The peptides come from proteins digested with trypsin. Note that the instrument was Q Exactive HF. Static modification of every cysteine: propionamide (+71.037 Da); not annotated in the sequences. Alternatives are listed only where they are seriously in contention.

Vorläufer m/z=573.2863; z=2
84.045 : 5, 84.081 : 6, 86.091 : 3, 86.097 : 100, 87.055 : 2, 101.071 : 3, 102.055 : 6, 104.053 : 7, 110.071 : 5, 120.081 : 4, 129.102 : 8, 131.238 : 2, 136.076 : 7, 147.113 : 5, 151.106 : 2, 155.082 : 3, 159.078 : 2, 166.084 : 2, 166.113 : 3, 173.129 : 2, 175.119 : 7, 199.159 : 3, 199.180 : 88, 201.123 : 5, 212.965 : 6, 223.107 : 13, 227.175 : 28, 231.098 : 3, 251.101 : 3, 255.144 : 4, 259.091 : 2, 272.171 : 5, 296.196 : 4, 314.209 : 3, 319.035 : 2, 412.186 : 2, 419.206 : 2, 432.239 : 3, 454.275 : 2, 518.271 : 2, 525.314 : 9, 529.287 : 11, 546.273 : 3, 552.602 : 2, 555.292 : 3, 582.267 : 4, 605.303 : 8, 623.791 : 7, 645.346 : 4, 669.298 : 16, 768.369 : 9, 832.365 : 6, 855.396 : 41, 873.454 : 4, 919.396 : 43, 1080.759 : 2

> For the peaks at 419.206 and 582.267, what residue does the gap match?
The peaks are 163.061 apart, matching tyrosine (Y) with residue mass 163.063.

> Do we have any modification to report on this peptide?
Yes (oxidation on M7).

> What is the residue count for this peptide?
The peptide has 9 residues.

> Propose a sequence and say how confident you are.
#1 LISYSYM(ox)PR: 0.99

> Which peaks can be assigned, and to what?
imm L/I (86.097) | imm M (104.053) | imm Y (136.076) | internal-IS-CO (173.129) | y1 (175.119) | a2 (199.180) | internal-IS (201.123) | internal-SY-CO (223.107) | b2 (227.175) | internal-SY (251.101) | y2-NH3 (255.144) | y2 (272.171) | b3-H2O (296.196) | b3 (314.209) | y3 (419.206) | y4-CH4SO (518.271) | y4 (582.267) | y5-CH4SO (605.303) | y5 (669.298) | y6-CH4SO (768.369) | y6 (832.365) | y7-CH4SO (855.396) | y7 (919.396)

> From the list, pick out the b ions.
b2 and b3.

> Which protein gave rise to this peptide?
Epoxide hydrolase 1 (EPHX1, A0A3Q1M9R4), residues 475 to 483.